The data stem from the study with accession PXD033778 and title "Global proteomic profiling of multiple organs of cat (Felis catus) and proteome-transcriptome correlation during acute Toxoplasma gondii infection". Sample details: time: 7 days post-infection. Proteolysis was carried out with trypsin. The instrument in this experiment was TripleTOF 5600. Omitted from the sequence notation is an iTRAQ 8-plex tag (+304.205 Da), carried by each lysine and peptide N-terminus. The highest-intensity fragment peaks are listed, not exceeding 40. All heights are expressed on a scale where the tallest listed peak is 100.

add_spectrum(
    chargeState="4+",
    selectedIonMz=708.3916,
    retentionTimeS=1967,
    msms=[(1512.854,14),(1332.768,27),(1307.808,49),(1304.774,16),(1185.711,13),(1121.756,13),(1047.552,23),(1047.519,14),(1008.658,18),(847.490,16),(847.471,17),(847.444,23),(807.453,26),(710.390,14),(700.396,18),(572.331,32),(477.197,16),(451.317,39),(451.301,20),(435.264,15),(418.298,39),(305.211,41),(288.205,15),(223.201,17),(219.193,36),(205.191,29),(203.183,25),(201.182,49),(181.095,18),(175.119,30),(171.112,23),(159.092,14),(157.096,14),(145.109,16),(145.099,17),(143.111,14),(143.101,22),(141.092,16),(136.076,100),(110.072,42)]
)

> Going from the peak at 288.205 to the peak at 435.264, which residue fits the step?
The difference is 147.059, which corresponds to phenylalanine (F), residue mass 147.068.

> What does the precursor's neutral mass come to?
The calculation (m/z − 1.00728) × 4 returns 2829.537 Da.

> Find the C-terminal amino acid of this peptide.
Arginine, written R.

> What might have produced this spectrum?
LKGTIGEPTYDAEFQHFLR
Chance of being right: 0.99
Alternatives: none

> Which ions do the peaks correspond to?
110.072: immonium H, 136.076: immonium Y, 171.112: internal-IG, 175.119: y1, 288.205: y2, 305.211: whole tag, 418.298: b1, 435.264: y3, 477.197: internal-PTYD, 572.331: y4, 700.396: y5, 847.444: y6, 1008.658: b4, 1047.552: y8, 1121.756: b5, 1307.808: b7

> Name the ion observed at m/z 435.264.
The peak at m/z 435.264 belongs to y3, i.e. the last 3 residues (FLR), charge 1+.

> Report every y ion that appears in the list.
y1, y2, y3, y4, y5, y6 and y8.

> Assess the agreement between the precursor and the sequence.
The m/z should be 708.3891 in theory, so the error is +3.5 ppm.

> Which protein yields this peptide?
AAA+ ATPase domain-containing protein (DYNC1H1, A0ABI7XU61), residues 3892 to 3910.